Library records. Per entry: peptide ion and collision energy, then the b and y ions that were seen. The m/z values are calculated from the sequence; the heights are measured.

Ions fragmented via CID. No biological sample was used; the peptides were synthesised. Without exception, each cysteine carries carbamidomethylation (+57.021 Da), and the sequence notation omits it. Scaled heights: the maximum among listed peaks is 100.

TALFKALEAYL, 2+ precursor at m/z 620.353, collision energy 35
286.176 9 b_3
295.165 24 y_2
366.202 7 y_3
373.234 1 b_7(2+)
433.245 7 b_4
473.274 14 b_9(2+)
477.768 7 y_8(2+)
495.245 31 y_4
534.310 15 y_9(2+)
554.805 100 b_10(2+)
561.340 14 b_5
569.829 4 y_10(2+)
608.329 4 y_5
632.377 3 b_6
679.366 5 y_6
745.461 45 b_7
807.461 12 y_7
874.503 27 b_8
945.540 59 b_9
954.529 19 y_8
1067.614 12 y_9
1108.604 14 b_10

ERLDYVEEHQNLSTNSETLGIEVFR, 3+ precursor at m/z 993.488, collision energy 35
286.151 2 b_2
322.187 7 y_2
360.706 2 y_6(2+)
388.701 2 b_6(2+)
399.235 1 b_3
421.256 17 y_3
467.771 1 y_8(2+)
514.262 42 b_4
532.293 4 y_9(2+)
550.298 35 y_4
575.809 1 y_10(2+)
586.273 20 b_9(2+)
632.830 4 y_11(2+)
650.302 55 b_10(2+)
663.382 17 y_5
677.325 12 b_5
683.354 2 y_12(2+)
707.323 91 b_11(2+)
720.404 92 y_6
726.870 2 y_13(2+)
763.865 100 b_12(2+)
776.394 23 b_6
783.412 4 y_14(2+)
807.381 27 b_13(2+)
833.488 33 y_7
840.434 11 y_15(2+)
857.905 10 b_14(2+)
904.463 19 y_16(2+)
905.436 74 b_7
914.927 40 b_15(2+)
934.536 57 y_8
958.443 25 b_16(2+)
972.992 48 y_17(2+)
1022.964 45 b_17(2+)
1034.479 51 b_8
1037.514 32 y_18(2+)
1063.578 30 y_9
1073.488 26 b_18(2+)
1102.035 19 y_19(2+)
1130.030 48 b_19(2+)
1150.610 47 y_10
1151.569 27 y_20(2+)
1158.541 29 b_20(2+)
1171.538 43 b_9
1215.083 50 b_21(2+)
1233.101 70 y_21(2+)
1264.653 51 y_11
1279.604 22 b_22(2+)
1290.614 4 y_22(2+)
1299.596 13 b_10
1329.138 10 b_23(2+)
1347.156 12 y_23(2+)
1365.701 53 y_12
1402.672 6 b_24(2+)
1413.639 3 b_11
1452.733 92 y_13
1526.723 8 b_12
1565.817 23 y_14
1613.755 2 b_13
1679.860 26 y_15
1714.803 3 b_14
1807.918 6 y_16

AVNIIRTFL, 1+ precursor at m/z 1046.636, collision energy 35
398.240 43 b_4
511.324 18 b_5
536.319 15 y_4
649.403 18 y_5
667.425 100 b_6
762.487 20 y_6
768.473 38 b_7
876.530 12 y_7
915.541 58 b_8
975.599 2 y_8

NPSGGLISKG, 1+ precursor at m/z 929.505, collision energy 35
291.166 9 y_3
299.135 2 b_3
404.250 10 y_4
413.178 12 b_5
517.334 4 y_5
526.262 42 b_6
574.356 8 y_6
631.377 68 y_7
639.346 79 b_7
718.409 100 y_8
726.378 53 b_8
815.462 90 y_9
854.473 77 b_9

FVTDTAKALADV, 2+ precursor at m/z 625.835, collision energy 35
233.113 18 y_2
247.144 19 b_2
304.150 15 y_3
344.205 2 y_7(2+)
348.192 6 b_3
394.729 3 y_8(2+)
417.234 5 y_4
452.243 3 y_9(2+)
463.219 6 b_4
474.263 8 b_9(2+)
488.271 11 y_5
502.767 11 y_10(2+)
509.782 27 b_10(2+)
552.301 13 y_11(2+)
564.266 13 b_5
567.295 100 b_11(2+)
616.366 50 y_6
635.304 11 b_6
687.404 18 y_7
763.398 11 b_7
788.451 15 y_8
834.436 11 b_8
903.478 15 y_9
947.520 63 b_9
1004.526 77 y_10
1018.557 55 b_10
1133.584 13 b_11

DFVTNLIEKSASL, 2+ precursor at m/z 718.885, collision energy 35
219.134 16 y_2
263.103 5 b_2
290.171 2 y_3
362.171 5 b_3
374.216 1 y_7(2+)
377.203 3 y_4
463.219 4 b_4
487.779 4 y_9(2+)
505.298 14 y_5
530.787 9 b_9(2+)
538.303 1 y_10(2+)
574.303 12 b_10(2+)
577.262 2 b_5
587.838 10 y_11(2+)
609.822 20 b_11(2+)
634.341 23 y_6
653.338 100 b_12(2+)
661.372 4 y_12(2+)
690.346 31 b_6
747.425 21 y_7
803.430 17 b_7
860.509 6 y_8
932.472 14 b_8
974.552 5 y_9
1060.567 12 b_9
1075.599 9 y_10
1147.599 15 b_10
1174.668 2 y_11
1218.636 83 b_11
1305.668 3 b_12